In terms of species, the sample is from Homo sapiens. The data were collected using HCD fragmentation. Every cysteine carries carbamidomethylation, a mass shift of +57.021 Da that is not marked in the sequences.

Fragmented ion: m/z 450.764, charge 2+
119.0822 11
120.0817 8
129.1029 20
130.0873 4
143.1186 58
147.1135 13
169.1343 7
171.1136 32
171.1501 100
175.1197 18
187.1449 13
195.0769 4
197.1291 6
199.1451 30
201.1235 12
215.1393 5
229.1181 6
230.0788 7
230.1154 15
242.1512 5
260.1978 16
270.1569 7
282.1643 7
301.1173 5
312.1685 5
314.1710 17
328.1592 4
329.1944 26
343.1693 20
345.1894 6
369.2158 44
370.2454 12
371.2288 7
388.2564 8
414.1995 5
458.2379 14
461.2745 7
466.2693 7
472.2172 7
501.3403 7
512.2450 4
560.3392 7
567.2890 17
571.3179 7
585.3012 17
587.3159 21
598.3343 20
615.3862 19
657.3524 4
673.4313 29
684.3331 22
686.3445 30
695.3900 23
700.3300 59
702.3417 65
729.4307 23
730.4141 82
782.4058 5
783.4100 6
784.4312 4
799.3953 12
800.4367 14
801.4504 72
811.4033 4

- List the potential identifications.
  VAN[Deamidated]NLQLK
Confidence in the match: 0.95
Next best: none found

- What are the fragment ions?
    129.1029 y1-H2O
  130.0873 y1-NH3
  143.1186 a2
  147.1135 y1
  171.1136 b2
  260.1978 y2
  301.1173 internal AN[Deamidated]N
  370.2454 y3-H2O
  371.2288 y3-NH3
  388.2564 y3
  414.1995 internal AN[Deamidated]NL
  501.3403 y4
  615.3862 y5
  730.4141 y6
  784.4312 y7-NH3
  801.4504 y7

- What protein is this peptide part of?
  BLOC-1-related complex subunit 6 (BORCS6, Q96GS4), residues 217 to 224.